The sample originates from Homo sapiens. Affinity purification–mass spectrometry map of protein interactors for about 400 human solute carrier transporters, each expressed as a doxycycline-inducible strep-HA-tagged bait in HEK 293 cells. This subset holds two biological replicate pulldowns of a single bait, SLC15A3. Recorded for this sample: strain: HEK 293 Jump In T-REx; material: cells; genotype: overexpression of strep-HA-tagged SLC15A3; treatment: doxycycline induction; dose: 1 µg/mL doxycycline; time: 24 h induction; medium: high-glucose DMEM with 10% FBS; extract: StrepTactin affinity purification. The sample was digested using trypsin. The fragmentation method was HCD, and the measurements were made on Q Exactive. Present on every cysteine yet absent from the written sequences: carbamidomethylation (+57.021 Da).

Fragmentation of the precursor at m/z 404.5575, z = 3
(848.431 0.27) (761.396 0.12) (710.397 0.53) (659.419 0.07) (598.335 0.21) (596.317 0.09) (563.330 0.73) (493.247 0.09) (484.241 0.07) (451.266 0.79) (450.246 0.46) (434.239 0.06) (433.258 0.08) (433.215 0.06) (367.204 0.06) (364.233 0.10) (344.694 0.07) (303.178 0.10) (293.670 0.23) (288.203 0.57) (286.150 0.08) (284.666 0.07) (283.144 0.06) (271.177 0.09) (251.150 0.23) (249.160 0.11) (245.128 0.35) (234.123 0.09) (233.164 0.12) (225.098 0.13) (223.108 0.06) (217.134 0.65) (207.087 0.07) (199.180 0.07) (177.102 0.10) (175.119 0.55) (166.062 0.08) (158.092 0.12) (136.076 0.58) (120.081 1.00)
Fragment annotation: 175.12 is y(1); 288.20 is y(2); 598.34 is y(4); 848.43 is y(6); 493.25 is y(7)++; 364.23 is b(3); 451.27 is b(4); 761.40 is b(6); 158.09 is y(1)-NH3; 271.18 is y(2)-NH3; 434.24 is y(3)-NH3; 484.24 is y(7)-H2O++; 433.26 is b(4)-H2O; 217.13 is b(4)-H2O++; 596.32 is b(5)-H2O; 199.18 is a(2); 207.09 is int(HS-H2O); 225.10 is int(HS); 251.15 is int(LH); 120.08 is immonium F; 136.08 is immonium Y
Peptide: LLHSYFYLR, almost certain, 99%
Mods: none | Molecular formula: C60H86N14O13 | Theoretical neutral mass: 1210.6499 Da | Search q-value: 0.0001 | Protein match: GPI-N-acetylgalactosamine transferase PGAP4 (PGAP4, Q9BRR3) | Residues: 46-54 | Species: Homo sapiens